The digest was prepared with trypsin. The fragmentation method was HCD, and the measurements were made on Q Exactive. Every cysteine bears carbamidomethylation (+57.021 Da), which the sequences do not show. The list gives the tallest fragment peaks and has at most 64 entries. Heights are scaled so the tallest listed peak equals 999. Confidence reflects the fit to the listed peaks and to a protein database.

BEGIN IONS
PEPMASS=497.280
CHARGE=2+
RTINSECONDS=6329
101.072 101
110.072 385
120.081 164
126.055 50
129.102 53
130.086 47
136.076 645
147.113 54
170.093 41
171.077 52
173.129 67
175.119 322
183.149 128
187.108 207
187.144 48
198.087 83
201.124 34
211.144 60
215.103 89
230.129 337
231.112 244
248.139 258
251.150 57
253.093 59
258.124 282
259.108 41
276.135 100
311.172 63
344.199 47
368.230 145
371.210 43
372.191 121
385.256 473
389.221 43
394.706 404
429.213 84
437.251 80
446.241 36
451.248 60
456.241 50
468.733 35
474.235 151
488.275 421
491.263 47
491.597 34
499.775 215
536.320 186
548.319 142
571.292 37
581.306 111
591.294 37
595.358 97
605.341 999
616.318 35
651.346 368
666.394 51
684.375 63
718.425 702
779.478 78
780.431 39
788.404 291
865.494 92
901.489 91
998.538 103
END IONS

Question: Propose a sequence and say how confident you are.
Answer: {"QFIGYPIR": "near certain, 99%"}

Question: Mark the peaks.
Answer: 175.119 (y1 +R) | 385.256 (y3 +PI) | 548.319 (y4 +Y) | 605.341 (y5 +G) | 718.425 (y6 +I) | 865.494 (y7 +F) | 276.135 (b2 +QF) | 389.221 (b3 +I) | 446.241 (b4 +G) | 368.230 (y3-NH3) | 258.124 (b2-H2O) | 259.108 (b2-NH3) | 371.210 (b3-H2O) | 372.191 (b3-NH3) | 429.213 (b4-NH3) | 591.294 (b5-H2O) | 101.072 (a1) | 248.139 (a2) | 488.275 (precursor-H2O++) | 183.149 (internal-PI-CO) | 211.144 (internal-PI) | 120.081 (imm. F) | 136.076 (imm. Y)

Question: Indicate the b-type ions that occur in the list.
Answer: b2, b3 and b4.

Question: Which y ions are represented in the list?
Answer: y1, y3, y4, y5, y6 and y7.

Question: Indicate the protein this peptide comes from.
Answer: Heat shock protein HSP 90-alpha (HSP90AA1, P11501, Gallus gallus), residues 211 to 218 (other genes whose proteins hold it: 2).

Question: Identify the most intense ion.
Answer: Ion: y5. m/z: 605.341. Corresponds to the last 5 residues (GYPIR), charge 1+.